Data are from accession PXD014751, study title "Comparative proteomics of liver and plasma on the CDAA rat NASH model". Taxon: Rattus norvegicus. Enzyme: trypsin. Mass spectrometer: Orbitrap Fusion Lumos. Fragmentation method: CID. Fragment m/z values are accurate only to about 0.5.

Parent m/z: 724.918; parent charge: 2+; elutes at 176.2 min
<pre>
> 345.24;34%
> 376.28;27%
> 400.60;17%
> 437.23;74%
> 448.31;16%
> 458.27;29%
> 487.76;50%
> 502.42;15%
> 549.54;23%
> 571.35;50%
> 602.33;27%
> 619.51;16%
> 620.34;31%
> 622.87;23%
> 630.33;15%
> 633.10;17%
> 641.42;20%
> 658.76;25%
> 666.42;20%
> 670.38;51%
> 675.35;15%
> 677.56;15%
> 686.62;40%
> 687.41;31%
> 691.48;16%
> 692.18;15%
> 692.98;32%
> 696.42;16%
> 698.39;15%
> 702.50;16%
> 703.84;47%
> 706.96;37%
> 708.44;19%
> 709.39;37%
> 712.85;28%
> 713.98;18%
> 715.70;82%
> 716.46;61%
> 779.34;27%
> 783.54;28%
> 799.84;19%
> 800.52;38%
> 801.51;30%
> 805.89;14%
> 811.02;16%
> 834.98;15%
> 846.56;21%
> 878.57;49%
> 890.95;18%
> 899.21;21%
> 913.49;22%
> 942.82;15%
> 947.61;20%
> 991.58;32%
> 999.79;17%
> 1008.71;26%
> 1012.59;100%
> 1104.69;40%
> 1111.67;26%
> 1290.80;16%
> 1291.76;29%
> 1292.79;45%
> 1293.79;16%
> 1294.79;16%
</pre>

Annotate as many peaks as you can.
345.24 (b1), 437.23 (y3), 458.27 (b2), 571.35 (b3), 666.42 (y5), 670.38 (b4), 715.70 (p-H2O++), 779.34 (y6), 783.54 (b5), 878.57 (y7), 991.58 (y8), 1012.59 (b7), 1104.69 (y9), 1111.67 (b8)

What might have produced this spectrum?
(tmt)-DLIVLNDVYR (confidence 0.99)

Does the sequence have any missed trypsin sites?
Zero.